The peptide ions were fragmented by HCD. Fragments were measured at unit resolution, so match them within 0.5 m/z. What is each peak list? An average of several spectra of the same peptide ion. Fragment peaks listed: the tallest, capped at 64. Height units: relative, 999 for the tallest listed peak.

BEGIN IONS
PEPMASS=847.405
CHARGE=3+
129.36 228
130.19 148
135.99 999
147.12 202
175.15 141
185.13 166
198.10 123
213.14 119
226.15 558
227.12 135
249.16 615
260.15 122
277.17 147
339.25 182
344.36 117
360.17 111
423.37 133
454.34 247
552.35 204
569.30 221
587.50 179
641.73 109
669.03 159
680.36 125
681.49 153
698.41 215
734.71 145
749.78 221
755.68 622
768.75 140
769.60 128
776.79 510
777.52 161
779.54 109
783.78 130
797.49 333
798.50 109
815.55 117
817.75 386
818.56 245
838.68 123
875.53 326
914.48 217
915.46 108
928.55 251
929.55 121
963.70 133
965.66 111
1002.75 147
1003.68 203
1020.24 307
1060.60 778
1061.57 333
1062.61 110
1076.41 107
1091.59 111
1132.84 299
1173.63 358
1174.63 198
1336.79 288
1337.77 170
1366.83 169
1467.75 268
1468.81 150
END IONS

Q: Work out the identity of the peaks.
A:
1060.60  y(9)
755.68  y(19)^3+
249.16  a(2)
1173.63  y(10)
1061.57  y(9) isotope
875.53  y(7)
1020.24  y(17)^2+
1132.84  y(19)^2+
1336.79  y(11)
1467.75  y(12)
552.35  y(4)
1003.68  y(8)
147.12  y(1)
1174.63  y(10) isotope
587.50  y(10)^2+
1337.77  y(11) isotope
669.03  y(11)^2+
681.49  y(5)
1468.81  y(12) isotope
277.17  b(2)
734.71  y(12)^2+
423.37  y(3)
963.70  y(16)^2+
260.15  y(2)

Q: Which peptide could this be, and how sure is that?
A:
* YIPQLDDEVMYLGQGHEEYLK [firm]

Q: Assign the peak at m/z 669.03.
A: m/z 669.03 is identified as y(11)^2+, representing the last 11 residues (YLGQGHEEYLK), charge 2+.

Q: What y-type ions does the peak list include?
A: y1, y2, y3, y4, y5, y7, y8, y9, y10, y11, y12, y16, y17 and y19.

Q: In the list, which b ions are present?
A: b2.